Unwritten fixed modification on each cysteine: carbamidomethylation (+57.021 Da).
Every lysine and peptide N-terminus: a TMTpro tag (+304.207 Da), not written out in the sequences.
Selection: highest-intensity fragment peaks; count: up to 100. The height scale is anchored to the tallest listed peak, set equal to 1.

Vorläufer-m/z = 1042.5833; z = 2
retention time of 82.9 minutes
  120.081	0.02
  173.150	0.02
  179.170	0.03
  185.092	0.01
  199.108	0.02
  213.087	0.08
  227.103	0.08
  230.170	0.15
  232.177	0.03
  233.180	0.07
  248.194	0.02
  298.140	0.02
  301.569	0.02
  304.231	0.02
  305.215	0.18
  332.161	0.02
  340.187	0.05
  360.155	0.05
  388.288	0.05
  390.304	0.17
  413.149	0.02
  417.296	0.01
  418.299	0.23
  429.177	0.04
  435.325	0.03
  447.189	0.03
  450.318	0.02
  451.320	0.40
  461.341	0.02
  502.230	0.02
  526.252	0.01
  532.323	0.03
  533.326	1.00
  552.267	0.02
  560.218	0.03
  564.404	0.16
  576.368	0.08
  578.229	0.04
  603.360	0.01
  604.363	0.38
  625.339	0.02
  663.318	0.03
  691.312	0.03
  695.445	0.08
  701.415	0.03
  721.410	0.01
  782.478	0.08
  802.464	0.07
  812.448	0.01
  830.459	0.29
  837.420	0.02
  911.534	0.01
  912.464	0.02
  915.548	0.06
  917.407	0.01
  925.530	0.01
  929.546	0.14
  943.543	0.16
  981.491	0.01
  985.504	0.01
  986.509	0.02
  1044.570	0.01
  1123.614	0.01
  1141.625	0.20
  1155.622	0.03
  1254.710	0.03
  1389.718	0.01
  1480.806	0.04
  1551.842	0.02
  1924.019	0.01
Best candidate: LDAPELPDFSMLK (very high)
Calculated monoisotopic mass: 2083.1521 Da | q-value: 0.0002 | Organism: Rattus norvegicus | Residues whose order the peaks leave open: none
Peak assignments: immonium F = 120.081 | internal PD-CO = 185.092 | internal PE-CO = 199.108 | internal PD = 213.087 | internal PE = 227.103 | internal APE = 298.140 | intact tag = 305.215 | internal SML = 332.161 | internal PEL = 340.187 | internal PDF = 360.155 | a1 = 390.304 | b1 = 418.299 | internal PDFS = 447.189 | y1 = 451.320 | b2 = 533.326 | internal PELPD = 552.267 | y2 = 564.404 | a3 = 576.368 | internal PDFSM = 578.229 | b3 = 604.363 | internal PDFSML = 691.312 | y3 = 695.445 | b4 = 701.415 | y4 = 782.478 | a5 = 802.464 | b5-H2O = 812.448 | b5 = 830.459 | y5-H2O = 911.534 | a6 = 915.548 | b6-H2O = 925.530 | y5 = 929.546 | b6 = 943.543 | y6 = 1044.570 | y7-H2O = 1123.614 | y7 = 1141.625 | b8 = 1155.622 | y8 = 1254.710 | b10 = 1389.718 | y10 = 1480.806 | y11 = 1551.842

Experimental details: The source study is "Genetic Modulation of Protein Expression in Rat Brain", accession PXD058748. The biological material was derived from Rattus norvegicus. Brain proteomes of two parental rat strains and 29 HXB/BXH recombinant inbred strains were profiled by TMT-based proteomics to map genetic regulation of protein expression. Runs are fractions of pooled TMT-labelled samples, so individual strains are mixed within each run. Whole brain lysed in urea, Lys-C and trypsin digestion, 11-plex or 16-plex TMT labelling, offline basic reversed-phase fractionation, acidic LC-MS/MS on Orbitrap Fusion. Sample details: material: whole brain. For digestion, trypsin was used. The instrument in this experiment was Orbitrap Fusion; ions were fragmented by HCD.